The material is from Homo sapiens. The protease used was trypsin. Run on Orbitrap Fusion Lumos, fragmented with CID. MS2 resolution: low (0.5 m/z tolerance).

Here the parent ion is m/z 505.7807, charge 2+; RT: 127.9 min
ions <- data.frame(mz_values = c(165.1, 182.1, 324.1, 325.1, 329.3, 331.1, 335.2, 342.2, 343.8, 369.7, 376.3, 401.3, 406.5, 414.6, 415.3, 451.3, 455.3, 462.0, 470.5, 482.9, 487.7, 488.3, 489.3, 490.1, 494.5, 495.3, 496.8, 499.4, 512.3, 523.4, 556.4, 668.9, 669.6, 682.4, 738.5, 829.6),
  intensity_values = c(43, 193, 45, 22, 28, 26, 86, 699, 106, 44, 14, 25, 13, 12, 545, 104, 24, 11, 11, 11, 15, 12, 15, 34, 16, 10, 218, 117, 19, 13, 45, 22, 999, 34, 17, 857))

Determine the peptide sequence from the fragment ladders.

The precursor has m/z 505.7807 and charge 2+, which gives a neutral mass of 1009.547 Da.

Start at 19.018 (water plus a proton) and follow the y series from the C-terminus:
y1 182.1: +163.1 = Y
y2 342.2: +160.1 = C(+57.02)
y3 455.3: +113.1 = L/I
y? 682.4: +227.1 = tentatively A + R, or L/I + N, or Q + V, order unknown
From the last y ion to the whole peptide (MH+): 328.2 = V with the terminal +229.16

b ions read from the N-terminal end; the starting point is a proton (1.007):
b1 329.3: +328.3 = V with the terminal +229.16
b3 499.4: +170.1 = tentatively A + V, or G + L/I, order unknown
b4 556.4: +57.0 = G
b5 669.6: +113.2 = L/I
b6 829.6: +160.0 = C(+57.02)
Final b -> MH+ less water: 162.9 = Y

Reading, N- to C-terminus: [+229.1629]-V{170.1}GLC[+57.0215]Y (unresolved stretches are given as masses). Read L as L or I.

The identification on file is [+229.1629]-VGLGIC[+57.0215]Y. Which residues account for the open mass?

170.1 = GL (calculated 170.106)
The peptide's calculated mass is 1009.547 Da.

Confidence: 99%
Ions assigned:
mz,ion
669.6,b5
829.6,b6
342.2,y2
496.8,precursor-H2O²⁺
182.1,y1
499.4,b3
324.1,y2-H2O
556.4,b4
165.1,y1-NH3
682.4,y6
329.3,b1
455.3,y3